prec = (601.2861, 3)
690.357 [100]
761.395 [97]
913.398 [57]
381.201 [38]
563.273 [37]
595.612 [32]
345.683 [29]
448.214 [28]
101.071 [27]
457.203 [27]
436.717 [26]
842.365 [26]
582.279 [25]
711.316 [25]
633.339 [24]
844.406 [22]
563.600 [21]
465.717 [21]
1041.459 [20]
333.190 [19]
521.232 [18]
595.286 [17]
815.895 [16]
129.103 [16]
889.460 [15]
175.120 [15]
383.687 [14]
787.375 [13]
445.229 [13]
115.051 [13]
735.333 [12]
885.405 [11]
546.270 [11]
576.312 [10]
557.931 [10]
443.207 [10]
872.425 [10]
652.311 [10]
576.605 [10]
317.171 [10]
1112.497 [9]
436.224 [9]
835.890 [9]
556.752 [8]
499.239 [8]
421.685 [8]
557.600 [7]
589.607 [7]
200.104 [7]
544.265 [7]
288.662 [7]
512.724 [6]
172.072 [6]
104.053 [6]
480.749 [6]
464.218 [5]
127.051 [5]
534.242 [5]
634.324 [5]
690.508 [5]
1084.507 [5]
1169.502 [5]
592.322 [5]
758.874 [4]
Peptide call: GGGGGGRPDMAQAGGKDASR 0.99
Theoretical neutral mass: 1800.8285 Da
Intensity explained: 85%
Cleavages seen: 15 of 19
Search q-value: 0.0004
From protein: Alanine--tRNA ligase (alaS, A0A1M6ID53)
Location: 841-860
Peptide ends: one end was not made by the enzyme
Peak annotations:
y1 +R 175.120
y3 +AS 333.190
y4 +D 448.214
y5 +K 576.312
y5^2 288.662
y6 +G 633.339
y6^2 317.171
y7 +G 690.357
y7^2 345.683
y8 +A 761.395
y8^2 381.201
y9 +Q 889.460
y9^2 445.229
y10^2 +A 480.749
y11^2 +M 546.270
y13^2 +PD 652.311
y15^2 +GR 758.874
y17^2 +GG 815.895
y17^3 544.265
y18^2 +G 844.406
y18^3 563.273
y19^3 +G 582.279
b2 +GG 115.051
b3 +G 172.072
b7 499.239
b9 +PD 711.316
b10 +M 842.365
b10^2 421.685
b11 +A 913.398
b11^2 457.203
b12 +Q 1041.459
b12^2 521.232
b13 +A 1112.497
b13^2 556.752
b17^2 735.333
y9-NH3 872.425
y9-H2O^2 436.224
y9-NH3^2 436.717
y18-NH3^2 835.890
b12-NH3^2 512.724
a11 885.405
a13 1084.507
p-H2O^3 595.286
p-NH3^3 595.612
int AQ 200.104
Q immonium 101.071
M immonium 104.053

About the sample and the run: Taxon: Desulfofundulus sp. TPOSR. Sample details: strain: TPOSR (DSM 110707); genome: GCF_011393055.1; material: cells; treatment: methanol (20 mM) as electron donor; time: mid-exponential phase. Proteins were digested with trypsin. Instrument = Orbitrap Exploris 480; fragmentation = HCD.